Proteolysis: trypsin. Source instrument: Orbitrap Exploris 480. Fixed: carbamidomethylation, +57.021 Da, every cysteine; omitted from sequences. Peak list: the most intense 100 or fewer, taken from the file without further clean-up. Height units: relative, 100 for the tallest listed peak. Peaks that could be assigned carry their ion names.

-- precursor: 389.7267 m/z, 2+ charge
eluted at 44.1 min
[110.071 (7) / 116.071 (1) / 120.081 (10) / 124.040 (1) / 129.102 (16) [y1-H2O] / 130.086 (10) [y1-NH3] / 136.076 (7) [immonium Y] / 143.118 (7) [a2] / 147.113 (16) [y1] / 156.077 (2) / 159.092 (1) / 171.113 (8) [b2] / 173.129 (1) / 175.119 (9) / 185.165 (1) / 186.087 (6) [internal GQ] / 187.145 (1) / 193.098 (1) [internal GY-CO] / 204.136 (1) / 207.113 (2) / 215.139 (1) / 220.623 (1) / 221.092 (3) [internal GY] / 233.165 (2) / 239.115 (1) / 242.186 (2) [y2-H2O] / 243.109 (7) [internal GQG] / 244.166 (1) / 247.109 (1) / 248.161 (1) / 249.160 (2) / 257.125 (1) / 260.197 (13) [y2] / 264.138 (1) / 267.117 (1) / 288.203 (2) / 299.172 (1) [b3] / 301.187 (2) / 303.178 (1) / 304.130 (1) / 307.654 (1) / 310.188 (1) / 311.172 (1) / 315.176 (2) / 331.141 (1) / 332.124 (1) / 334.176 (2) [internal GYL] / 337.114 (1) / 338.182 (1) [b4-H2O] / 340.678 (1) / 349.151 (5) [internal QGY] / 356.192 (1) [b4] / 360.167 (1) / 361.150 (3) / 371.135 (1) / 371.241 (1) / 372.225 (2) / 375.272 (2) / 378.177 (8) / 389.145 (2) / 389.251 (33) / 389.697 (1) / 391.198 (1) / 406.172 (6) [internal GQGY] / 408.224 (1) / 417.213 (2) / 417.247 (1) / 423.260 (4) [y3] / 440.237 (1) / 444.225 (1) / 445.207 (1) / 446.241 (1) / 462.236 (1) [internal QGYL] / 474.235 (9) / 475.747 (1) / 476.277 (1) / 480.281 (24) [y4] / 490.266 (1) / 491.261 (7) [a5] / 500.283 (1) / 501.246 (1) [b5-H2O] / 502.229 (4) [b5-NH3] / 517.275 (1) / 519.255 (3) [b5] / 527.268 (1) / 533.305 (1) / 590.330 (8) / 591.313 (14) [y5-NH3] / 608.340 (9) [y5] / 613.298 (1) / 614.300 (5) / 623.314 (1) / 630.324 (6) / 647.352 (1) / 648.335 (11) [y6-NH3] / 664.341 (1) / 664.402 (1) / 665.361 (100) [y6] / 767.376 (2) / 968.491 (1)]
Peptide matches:
1. LGQGYLK [almost certain]
Theoretical neutral mass: 777.4385 Da
Precursor error: +0.5 ppm
Explained intensity: 63%
Backbone bonds with an ion: 6 of 6